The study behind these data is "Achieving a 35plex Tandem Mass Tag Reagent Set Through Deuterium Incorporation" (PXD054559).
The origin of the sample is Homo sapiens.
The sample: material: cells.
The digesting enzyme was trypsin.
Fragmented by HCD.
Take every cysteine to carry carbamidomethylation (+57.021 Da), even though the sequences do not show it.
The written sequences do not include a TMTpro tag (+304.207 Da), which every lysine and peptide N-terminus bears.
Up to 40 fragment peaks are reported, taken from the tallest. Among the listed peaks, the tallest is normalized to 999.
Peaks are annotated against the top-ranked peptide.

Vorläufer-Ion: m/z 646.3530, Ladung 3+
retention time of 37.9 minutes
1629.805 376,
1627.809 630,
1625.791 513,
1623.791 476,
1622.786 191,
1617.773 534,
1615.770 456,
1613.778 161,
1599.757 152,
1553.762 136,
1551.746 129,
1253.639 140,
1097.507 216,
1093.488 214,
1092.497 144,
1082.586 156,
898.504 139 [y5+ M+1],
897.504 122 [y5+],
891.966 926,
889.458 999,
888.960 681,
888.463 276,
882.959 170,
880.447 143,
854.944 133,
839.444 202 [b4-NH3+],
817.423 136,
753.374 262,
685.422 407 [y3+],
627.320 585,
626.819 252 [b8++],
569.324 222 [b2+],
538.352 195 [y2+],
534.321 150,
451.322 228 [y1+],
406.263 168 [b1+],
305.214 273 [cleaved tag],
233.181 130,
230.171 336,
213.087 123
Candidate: TYMRPSPDFSK
Confidence: 0.99
Elemental formula: C75[13C]14H139N17[15N]4O24S | Monoisotopic mass: 1936.0374 Da | Precursor error: -0.1 ppm | Backbone bonds with an ion: 6 of 10 | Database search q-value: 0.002 | Taxon: Homo sapiens | Observed mass: 1936.037 Da